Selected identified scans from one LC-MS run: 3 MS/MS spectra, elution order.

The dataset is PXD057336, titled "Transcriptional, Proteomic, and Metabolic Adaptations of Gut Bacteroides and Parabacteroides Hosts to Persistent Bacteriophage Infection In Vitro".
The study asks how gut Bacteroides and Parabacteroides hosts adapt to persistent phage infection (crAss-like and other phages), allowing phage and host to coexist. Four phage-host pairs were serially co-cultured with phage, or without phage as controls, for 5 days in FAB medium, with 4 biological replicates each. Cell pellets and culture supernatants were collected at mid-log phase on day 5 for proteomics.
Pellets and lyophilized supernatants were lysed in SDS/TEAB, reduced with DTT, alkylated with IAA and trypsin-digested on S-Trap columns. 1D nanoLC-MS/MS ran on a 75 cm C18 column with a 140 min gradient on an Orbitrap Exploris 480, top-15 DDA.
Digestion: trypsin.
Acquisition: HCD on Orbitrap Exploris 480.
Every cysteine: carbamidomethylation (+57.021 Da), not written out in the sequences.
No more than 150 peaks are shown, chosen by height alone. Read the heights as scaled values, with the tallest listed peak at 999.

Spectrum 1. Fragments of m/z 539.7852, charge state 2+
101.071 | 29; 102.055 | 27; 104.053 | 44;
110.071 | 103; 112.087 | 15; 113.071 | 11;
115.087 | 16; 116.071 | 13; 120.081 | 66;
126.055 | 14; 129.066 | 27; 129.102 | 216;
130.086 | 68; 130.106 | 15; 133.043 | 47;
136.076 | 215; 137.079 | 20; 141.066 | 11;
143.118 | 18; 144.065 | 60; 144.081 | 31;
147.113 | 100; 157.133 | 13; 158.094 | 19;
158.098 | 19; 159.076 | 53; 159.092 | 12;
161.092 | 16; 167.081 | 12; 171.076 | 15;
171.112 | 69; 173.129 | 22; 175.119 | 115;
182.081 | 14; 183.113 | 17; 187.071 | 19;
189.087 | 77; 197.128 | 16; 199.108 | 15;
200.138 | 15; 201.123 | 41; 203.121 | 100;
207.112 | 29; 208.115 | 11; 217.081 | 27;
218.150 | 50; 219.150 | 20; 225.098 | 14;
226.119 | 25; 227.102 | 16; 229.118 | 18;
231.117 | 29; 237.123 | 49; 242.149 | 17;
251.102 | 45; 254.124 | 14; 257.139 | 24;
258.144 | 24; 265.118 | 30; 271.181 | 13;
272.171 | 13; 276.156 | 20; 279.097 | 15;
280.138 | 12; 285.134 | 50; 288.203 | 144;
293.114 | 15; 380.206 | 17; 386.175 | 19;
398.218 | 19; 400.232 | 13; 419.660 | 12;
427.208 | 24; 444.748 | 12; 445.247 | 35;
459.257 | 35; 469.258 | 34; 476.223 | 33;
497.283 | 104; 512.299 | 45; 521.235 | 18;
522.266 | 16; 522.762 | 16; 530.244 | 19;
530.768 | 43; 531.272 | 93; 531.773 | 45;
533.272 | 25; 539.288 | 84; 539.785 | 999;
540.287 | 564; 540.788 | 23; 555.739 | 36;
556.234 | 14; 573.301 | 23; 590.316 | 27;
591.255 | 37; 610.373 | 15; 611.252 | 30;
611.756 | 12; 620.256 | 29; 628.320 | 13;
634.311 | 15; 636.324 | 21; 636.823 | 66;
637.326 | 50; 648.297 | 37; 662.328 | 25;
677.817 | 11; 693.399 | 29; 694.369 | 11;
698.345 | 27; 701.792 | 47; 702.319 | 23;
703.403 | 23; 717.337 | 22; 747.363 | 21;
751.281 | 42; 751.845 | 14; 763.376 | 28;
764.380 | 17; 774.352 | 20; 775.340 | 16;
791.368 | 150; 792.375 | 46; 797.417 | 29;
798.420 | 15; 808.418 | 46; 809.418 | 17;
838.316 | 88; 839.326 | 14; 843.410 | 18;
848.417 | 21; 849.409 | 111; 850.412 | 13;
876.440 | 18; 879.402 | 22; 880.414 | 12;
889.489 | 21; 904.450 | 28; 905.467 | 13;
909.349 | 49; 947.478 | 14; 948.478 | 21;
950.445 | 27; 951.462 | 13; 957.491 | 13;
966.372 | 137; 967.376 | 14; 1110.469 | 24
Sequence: NRDYLELR
Confidence: 0.90
Fragment annotation: y1 = 175.119, y2 = 288.203, y5 = 693.399, y6 = 808.418, b3 = 386.175, b5 = 662.328, b6 = 791.368, b7 = 904.450, y1-17 = 158.094, b2-17 = 254.124, a6 = 763.376, precursor-17(2+) = 531.272, precursor(2+) = 539.785, imm. E = 102.055, imm. R-17 = 112.087, imm. Y = 136.076, imm. Y+i = 137.079, precursor-17(2+)+i = 531.773, precursor(2+)+i = 540.287, precursor(2+)+2i = 540.788, a6+i = 764.380, b6+i = 792.375, y6+i = 809.418
Looks chimeric with: LGASCDWDR, 2+, precursor 540.23. Ions: b2 = 171.112, b3 = 242.149, y3 = 476.223, y4 = 591.255, y5 = 751.281, y6 = 838.316, y7 = 909.349, y8 = 966.372

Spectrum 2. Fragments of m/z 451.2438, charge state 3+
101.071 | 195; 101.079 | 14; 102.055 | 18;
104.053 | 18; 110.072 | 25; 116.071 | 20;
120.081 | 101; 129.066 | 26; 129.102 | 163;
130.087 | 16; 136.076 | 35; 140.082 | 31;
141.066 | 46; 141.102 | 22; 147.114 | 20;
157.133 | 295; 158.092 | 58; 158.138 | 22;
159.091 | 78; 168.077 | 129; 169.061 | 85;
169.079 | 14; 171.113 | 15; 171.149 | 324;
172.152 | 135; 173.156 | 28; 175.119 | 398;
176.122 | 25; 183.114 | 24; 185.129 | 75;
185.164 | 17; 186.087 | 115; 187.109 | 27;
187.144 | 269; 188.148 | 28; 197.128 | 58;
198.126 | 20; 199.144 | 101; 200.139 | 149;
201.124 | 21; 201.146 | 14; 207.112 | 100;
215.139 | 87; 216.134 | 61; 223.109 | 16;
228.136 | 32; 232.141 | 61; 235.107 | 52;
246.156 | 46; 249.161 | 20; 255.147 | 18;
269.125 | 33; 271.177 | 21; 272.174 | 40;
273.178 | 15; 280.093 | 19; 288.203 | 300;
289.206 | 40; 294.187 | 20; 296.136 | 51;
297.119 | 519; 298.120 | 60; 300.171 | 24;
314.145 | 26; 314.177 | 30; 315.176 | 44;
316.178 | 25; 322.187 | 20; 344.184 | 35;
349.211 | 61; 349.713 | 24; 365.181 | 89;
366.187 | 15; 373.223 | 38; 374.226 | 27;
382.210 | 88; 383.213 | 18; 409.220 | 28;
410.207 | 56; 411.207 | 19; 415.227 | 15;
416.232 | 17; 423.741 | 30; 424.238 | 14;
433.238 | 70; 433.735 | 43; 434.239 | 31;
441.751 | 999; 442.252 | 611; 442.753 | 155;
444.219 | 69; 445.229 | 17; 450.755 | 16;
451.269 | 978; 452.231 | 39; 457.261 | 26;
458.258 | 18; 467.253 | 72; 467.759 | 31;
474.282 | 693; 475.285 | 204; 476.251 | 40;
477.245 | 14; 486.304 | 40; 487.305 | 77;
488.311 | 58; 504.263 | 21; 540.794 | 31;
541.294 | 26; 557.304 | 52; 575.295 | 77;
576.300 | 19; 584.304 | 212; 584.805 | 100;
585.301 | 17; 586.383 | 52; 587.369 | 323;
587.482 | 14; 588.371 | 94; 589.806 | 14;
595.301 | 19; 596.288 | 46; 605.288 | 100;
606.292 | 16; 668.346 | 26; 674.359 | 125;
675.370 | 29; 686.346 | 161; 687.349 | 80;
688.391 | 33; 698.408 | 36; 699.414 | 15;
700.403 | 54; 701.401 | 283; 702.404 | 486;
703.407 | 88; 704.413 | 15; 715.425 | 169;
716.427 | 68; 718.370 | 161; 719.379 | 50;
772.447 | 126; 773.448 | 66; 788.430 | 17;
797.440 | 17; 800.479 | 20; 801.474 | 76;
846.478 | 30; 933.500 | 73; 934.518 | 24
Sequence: ALSFSKLETEAR
Confidence: 0.99
Fragment annotation: y1 = 175.119, y2 = 246.156, y4 = 476.251, y5 = 605.288, y6 = 718.370, y7(2+) = 423.741, y8 = 933.500, y8(2+) = 467.253, y10(2+) = 584.304, b2 = 185.129, y1-17 = 158.092, y7-17(2+) = 415.227, y10-18(2+) = 575.295, a2 = 157.133, imm. E = 102.055, imm. F = 120.081, a2+i = 158.138, y1+i = 176.122, y8(2+)+i = 467.759, y10(2+)+i = 584.805, y10(2+)+2i = 585.301, y5+i = 606.292, y6+i = 719.379
Looks chimeric with: QGQIWIR, 2+, precursor 450.76. Ions: b2 = 186.087, y2 = 288.203, b3 = 314.145, y3 = 474.282, y4 = 587.369, y5 = 715.425, y6 = 772.447

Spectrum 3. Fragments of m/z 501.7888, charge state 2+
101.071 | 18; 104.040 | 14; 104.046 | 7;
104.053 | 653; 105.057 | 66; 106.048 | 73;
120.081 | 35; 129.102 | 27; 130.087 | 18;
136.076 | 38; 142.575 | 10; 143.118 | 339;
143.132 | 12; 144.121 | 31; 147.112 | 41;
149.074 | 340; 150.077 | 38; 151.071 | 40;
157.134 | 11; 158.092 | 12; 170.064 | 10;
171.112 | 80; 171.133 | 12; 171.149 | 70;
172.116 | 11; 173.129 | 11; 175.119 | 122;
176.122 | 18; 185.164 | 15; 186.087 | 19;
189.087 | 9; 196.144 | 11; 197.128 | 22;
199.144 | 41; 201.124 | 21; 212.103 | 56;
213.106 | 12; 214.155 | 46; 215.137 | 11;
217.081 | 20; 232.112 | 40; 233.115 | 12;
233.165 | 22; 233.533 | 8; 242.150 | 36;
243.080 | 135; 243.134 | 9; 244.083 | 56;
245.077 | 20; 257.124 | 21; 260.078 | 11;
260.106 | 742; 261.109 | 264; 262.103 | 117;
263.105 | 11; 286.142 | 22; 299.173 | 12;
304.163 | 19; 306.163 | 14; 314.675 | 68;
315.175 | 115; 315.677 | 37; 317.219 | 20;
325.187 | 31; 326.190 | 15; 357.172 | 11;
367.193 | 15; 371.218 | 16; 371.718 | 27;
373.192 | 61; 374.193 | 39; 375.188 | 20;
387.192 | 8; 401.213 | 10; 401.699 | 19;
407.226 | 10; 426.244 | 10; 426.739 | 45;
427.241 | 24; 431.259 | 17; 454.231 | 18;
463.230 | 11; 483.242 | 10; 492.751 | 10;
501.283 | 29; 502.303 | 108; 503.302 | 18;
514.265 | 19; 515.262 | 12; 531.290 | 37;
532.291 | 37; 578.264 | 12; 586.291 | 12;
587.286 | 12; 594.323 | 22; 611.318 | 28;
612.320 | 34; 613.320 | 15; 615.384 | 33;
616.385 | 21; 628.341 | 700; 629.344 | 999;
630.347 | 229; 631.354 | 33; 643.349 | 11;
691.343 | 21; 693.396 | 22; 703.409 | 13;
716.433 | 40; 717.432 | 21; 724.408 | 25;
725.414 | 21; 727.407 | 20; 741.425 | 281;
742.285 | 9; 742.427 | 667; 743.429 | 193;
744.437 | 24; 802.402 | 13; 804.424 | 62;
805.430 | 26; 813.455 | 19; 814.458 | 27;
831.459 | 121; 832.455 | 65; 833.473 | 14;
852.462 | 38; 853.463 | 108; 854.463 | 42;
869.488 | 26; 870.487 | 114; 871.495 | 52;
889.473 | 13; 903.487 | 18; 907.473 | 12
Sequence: VVLLDCGVK
Confidence: 0.85
Fragment annotation: y1 = 147.112, y4 = 463.230, y5 = 578.264, y6 = 691.343, y7 = 804.424, y8 = 903.487, b2 = 199.144, y1-18 = 129.102, y1-17 = 130.087, a2 = 171.149, y7+i = 805.430
Looks chimeric with: MQLPNIER, 2+, precursor 500.76. Ions: y1 = 175.119, b2 = 260.106, y2 = 304.163, b3 = 373.192, y4 = 531.290, y5 = 628.341, y6 = 741.425